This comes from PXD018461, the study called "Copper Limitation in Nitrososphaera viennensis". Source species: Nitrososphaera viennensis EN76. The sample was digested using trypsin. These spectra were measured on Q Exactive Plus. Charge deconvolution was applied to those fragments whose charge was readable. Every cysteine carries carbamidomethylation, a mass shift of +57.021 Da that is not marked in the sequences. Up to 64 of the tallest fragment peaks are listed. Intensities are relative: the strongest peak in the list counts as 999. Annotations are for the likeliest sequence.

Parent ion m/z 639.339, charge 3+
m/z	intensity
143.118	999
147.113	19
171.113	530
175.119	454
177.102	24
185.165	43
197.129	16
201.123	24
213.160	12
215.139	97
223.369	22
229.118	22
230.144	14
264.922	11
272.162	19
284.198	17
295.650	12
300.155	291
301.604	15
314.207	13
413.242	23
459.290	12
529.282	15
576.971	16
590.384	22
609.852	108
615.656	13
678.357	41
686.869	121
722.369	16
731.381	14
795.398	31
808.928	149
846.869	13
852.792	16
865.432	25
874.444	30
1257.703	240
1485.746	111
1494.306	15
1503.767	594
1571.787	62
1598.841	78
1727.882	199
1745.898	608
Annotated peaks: 175.119 -> y1 +R; 230.144 -> y3++ +QR; 1257.703 -> y10; 686.869 -> y11++ +D; 1503.767 -> y12 +M; 808.928 -> y13++ +I; 1745.898 -> y14 +E; 615.656 -> y15+++ +V; 171.113 -> b2 +AV; 300.155 -> b3 +E; 413.242 -> b4 +I; 678.357 -> y11-NH3++; 1598.841 -> y13-H2O; 1727.882 -> y14-H2O; 143.118 -> a2; 272.162 -> a3; 185.165 -> internal-VL-CO; 197.129 -> internal-LT-H2O; 201.123 -> internal-VE-CO; 213.160 -> internal-VL; 215.139 -> internal-LT; 229.118 -> internal-VE; 284.198 -> internal-AVL; 314.207 -> internal-VLT
Top hit: AVEIMDAVLTREEQRR, fairly high, 90%
Mods: none
Calculated monoisotopic mass: 1914.9945 Da
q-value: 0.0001
Protein match: Acetylornithine and succinylornithine aminotransferase (argD1, A0A060HL43)
Taxon: Nitrososphaera viennensis
Residues whose order the peaks leave open: A7-E13, Q14-R15